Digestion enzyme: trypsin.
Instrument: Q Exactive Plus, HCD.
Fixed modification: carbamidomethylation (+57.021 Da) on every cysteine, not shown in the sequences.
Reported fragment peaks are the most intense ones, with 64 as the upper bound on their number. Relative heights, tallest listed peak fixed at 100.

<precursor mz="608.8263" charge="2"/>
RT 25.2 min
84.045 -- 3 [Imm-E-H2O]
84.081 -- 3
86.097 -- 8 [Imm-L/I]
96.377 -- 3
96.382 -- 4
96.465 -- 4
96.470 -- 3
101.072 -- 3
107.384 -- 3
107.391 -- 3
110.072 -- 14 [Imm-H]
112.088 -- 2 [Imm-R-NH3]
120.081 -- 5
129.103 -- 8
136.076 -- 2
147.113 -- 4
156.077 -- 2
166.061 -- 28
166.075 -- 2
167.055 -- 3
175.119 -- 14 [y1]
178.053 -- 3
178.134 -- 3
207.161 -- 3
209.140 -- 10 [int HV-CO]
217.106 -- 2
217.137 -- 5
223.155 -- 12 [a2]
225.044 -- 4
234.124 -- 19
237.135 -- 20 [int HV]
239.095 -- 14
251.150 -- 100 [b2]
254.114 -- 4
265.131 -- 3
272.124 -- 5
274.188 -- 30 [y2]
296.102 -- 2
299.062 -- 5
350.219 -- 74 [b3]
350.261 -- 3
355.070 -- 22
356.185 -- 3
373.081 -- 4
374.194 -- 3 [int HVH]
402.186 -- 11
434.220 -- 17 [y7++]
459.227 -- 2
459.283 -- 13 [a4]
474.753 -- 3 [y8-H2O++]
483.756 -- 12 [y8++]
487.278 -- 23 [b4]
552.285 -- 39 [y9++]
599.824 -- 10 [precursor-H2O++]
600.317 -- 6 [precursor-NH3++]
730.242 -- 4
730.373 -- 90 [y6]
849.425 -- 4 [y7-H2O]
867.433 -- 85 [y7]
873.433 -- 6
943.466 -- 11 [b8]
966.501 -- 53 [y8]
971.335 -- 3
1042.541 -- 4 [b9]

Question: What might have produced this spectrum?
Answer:
- IHVHPTEEVR (confidence 99%)

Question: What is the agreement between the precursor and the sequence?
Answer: The computed m/z is 608.8253; the error is therefore +1.7 ppm.

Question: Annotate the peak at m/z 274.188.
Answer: The signal at m/z 274.188 corresponds to y2, namely the last 2 residues (VR), charge 1+.

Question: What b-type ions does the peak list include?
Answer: b2, b3, b4, b8 and b9.

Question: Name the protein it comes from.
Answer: glucuronosyltransferase (WBGene00092700, A0A2A6CVU3, Pristionchus pacificus), residues 568 to 577.